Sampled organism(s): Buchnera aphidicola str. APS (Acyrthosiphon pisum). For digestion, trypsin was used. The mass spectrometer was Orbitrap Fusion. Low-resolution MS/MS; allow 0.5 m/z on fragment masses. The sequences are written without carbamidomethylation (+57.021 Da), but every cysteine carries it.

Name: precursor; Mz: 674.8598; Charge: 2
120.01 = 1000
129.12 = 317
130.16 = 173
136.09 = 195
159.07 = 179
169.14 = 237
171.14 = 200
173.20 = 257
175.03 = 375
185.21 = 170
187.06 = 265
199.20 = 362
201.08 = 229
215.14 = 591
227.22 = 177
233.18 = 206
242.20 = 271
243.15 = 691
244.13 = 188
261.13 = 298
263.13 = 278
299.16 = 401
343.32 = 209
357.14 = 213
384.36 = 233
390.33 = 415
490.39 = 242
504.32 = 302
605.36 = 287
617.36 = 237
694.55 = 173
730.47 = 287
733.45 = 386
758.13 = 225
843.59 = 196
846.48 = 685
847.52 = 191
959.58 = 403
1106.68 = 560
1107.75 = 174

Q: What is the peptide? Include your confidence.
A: IEFILQDSLDR
Estimated probability: 0.99

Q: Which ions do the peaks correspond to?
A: 175.03 = y1, 490.39 = y4, 605.36 = y5, 733.45 = y6, 846.48 = y7, 959.58 = y8, 1106.68 = y9, 243.15 = b2, 390.33 = b3, 215.14 = a2, 120.01 = imm(F), 847.52 = y7 M+1, 1107.75 = y9 M+1